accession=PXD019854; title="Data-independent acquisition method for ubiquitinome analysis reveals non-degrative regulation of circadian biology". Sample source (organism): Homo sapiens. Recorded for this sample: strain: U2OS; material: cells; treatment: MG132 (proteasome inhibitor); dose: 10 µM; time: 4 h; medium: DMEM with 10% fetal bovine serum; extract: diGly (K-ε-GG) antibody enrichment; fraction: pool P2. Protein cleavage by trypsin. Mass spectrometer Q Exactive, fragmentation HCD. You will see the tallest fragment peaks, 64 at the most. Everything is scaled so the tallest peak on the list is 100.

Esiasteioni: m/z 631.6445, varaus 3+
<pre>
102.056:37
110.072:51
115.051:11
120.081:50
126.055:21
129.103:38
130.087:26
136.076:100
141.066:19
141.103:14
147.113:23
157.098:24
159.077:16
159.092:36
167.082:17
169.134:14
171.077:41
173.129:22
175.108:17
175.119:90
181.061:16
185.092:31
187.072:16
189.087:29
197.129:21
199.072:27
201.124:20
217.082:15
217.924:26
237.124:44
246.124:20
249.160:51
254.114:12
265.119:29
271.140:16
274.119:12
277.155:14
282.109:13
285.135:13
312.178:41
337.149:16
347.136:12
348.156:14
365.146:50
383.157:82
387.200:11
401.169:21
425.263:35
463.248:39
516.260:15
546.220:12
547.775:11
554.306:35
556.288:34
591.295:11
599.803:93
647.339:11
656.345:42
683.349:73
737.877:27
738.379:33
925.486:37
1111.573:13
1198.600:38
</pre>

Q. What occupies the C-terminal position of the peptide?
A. R, that is, arginine.

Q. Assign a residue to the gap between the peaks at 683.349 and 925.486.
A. A difference of 242.137 is observed; it matches lysine (K) with a diglycine remnant of ubiquitin, residue mass 242.138.

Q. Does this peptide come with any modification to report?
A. Yes. What should be reported: a diglycine remnant of ubiquitin on K9.

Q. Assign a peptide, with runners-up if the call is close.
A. ESTTYISWK[GG]EELHR [99%]

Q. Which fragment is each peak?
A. 175.119 -> y_1, 312.178 -> y_2, 425.263 -> y_3, 554.306 -> y_4, 683.349 -> y_5, 925.486 -> y_6, 463.248 -> y_6^2, 1111.573 -> y_7, 556.288 -> y_7^2, 1198.600 -> y_8, 599.803 -> y_8^2, 656.345 -> y_9^2, 737.877 -> y_10^2, 217.082 -> b_2, 547.775 -> y_7-NH3^2, 591.295 -> y_8-NH3^2, 647.339 -> y_9-H2O^2, 199.072 -> b_2-H2O, 401.169 -> b_4-H2O, 102.056 -> a_1, 189.087 -> a_2, 173.129 -> IS-CO internal, 201.124 -> IS internal, 237.124 -> TY-CO internal, 246.124 -> SW-CO internal, 249.160 -> YI-CO internal, 265.119 -> TY internal, 274.119 -> SW internal, 277.155 -> YI internal, 516.260 -> SWK[GG] internal, 110.072 -> imm H, 136.076 -> imm Y, 159.092 -> imm W, 738.379 -> y_10^2 iso1